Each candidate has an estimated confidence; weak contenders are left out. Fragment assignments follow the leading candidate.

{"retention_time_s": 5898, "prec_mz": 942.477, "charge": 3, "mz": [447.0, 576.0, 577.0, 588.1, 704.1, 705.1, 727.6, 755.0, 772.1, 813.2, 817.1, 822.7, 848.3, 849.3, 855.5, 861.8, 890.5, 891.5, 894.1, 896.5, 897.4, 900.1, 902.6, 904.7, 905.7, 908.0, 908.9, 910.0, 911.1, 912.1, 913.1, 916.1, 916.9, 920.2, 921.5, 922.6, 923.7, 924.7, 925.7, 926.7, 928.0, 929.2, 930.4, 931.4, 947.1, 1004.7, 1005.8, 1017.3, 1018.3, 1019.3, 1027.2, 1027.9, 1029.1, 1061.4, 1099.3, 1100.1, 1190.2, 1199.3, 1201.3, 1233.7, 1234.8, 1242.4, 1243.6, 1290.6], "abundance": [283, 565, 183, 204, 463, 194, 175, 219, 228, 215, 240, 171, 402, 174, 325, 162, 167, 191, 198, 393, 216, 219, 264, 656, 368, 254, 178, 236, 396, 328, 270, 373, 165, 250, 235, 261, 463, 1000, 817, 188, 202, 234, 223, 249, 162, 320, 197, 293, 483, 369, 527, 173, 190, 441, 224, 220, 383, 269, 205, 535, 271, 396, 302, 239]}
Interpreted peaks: 447.0 y4+; 576.0 y5+ +E; 704.1 y6+ +Q; 817.1 y7+ +I; 1017.3 y9+ +AE; 1201.3 y11+ +AL; 1027.2 y20++; 1199.3 y23++ +DNN; 1242.4 y24++ +S; 772.1 b7+; 1099.3 b10+ +PMV; 727.6 b14++; 813.2 b16++ +VA; 848.3 b17++ +A; 904.7 b18++ +L; 1004.7 b20++ +AE; 1061.4 b21++ +I; 1190.2 b23++ +QE; 929.2 y8-NH3+; 931.4 b19-H2O++; 577.0 y5+ 13C; 705.1 y6+ 13C
Sequences that fit:
* DLISDNNPMVVANAVAALAEIQENSAR [90%]
Monoisotopic mass: 2824.4025 Da | Explained intensity: 37% | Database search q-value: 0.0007 | Observed mass: 2824.409 Da | Order not fixed by the main ion series: D1-I3, D5-N7, P8-V10, V11-A14, V15-A16, A19-E20, N24-R27

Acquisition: Proteins were subjected to digestion with trypsin. Ions fragmented via CID. Fragment masses are of low resolution, good to about 0.5 m/z.